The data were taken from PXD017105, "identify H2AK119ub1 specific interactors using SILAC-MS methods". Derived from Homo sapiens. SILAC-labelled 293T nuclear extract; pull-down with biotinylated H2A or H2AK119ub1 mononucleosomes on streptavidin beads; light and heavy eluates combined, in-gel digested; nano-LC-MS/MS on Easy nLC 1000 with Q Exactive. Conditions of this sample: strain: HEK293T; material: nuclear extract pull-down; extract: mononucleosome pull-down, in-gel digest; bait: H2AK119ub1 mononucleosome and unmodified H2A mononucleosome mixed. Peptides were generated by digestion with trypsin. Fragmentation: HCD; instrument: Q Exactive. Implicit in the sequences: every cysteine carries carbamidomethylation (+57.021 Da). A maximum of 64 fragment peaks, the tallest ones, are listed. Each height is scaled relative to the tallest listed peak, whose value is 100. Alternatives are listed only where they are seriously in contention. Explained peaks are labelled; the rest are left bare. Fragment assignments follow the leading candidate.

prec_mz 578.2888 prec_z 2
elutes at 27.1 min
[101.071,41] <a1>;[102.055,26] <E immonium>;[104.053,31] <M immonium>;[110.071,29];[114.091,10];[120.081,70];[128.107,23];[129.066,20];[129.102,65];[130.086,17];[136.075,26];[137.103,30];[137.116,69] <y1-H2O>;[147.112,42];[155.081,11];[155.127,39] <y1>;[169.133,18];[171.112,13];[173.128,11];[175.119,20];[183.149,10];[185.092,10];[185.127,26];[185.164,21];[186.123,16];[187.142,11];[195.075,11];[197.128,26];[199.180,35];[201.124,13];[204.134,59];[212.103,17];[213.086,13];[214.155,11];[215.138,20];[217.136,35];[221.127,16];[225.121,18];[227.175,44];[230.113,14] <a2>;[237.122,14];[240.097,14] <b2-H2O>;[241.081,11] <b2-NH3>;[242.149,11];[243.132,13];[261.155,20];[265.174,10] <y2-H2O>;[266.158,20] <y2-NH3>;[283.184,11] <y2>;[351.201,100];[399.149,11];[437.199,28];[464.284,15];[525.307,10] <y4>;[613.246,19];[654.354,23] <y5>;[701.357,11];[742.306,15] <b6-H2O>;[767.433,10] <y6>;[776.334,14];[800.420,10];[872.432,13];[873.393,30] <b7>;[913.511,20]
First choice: QEMIEELQK[+8.0142]
Certainty: high, 90%
Other contenders: -
PTMs: a heavy SILAC label on K9 | Mass error: -8.8 ppm | Matched intensity: 25% | Bond coverage: 5 of 8 | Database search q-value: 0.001 | Protein: General transcription and DNA repair factor IIH helicase/translocase subunit XPB (ERCC3, P19447) | Observed mass: 1154.563 Da | Stretches of unproven order: Q1-M3, E6-L7